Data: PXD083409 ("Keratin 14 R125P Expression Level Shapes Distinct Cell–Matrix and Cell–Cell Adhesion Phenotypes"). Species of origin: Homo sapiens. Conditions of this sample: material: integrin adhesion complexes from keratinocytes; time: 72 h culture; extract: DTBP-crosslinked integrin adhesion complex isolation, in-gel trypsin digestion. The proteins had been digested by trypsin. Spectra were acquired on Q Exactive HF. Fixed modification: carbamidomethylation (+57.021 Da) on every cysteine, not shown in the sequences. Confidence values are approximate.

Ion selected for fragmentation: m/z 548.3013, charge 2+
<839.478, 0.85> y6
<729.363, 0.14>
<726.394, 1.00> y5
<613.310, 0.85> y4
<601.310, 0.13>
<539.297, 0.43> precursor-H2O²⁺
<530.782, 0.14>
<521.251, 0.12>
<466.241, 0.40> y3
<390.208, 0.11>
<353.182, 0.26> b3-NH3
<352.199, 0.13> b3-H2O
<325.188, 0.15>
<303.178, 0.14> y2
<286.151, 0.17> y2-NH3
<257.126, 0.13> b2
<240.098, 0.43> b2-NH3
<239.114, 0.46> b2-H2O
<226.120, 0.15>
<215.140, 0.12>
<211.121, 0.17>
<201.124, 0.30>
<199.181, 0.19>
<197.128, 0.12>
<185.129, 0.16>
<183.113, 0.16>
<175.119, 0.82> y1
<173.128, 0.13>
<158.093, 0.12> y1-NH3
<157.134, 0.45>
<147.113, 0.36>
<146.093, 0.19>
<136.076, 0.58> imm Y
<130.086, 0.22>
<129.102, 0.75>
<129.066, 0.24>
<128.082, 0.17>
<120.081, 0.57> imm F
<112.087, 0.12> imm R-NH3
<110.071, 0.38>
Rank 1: QQILFYQR
ID confidence: near certain
Formula: C51H78N14O13 | Theoretical neutral mass: 1094.5873 Da | Mass error: +0.7 ppm | Share of listed intensity explained: 60% | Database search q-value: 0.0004 | Protein match: Sorting nexin-33 (SNX33, Q8WV41) | Residues: 552-559 | Measured neutral mass: 1094.588 Da